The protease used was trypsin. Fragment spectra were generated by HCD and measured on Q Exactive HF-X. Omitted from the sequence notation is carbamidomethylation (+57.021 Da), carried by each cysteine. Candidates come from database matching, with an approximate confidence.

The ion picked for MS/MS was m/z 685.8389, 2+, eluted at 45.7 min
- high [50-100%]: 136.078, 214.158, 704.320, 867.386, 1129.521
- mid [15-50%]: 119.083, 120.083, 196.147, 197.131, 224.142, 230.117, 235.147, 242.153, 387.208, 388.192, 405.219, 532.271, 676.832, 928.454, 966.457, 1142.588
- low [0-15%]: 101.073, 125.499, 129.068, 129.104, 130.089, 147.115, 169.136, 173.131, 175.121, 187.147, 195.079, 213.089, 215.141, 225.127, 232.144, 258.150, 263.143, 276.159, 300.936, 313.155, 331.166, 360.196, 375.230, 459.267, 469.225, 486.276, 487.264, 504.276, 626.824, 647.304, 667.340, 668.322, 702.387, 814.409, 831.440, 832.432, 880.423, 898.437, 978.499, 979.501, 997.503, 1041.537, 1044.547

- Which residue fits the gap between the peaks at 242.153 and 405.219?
  The separation is 163.066, consistent with tyrosine (Y) at residue mass 163.063.

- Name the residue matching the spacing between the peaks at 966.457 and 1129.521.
  It works out to 163.064, which fits tyrosine (Y) (residue mass 163.063).

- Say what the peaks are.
  175.121: y1 +R, 232.144: y2 +G, 532.271: y4 +NW, 647.304: y5 +D, 704.320: y6 +G, 867.386: y7 +Y, 966.457: y8 +V, 1129.521: y9 +Y, 242.153: b2 +QI, 405.219: b3 +Y, 224.142: b2-H2O, 225.127: b2-NH3, 387.208: b3-H2O, 388.192: b3-NH3, 486.276: b4-H2O, 487.264: b4-NH3, 101.073: a1, 214.158: a2, 676.832: precursor-H2O^2+, 235.147: internal YV-CO, 263.143: internal YV, 136.078: Y immonium

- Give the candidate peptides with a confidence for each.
  QIYVYGDNWGR [99%]
Likely also present: TQTLNFYEVEK/2 at m/z 686.35, with 147.115: y1, 230.117: b2, 276.159: y2, 331.166: b3, 375.230: y3, 504.276: y4, 667.340: y5, 814.409: y6, 928.454: y7, 1041.537: y8, 1142.588: y9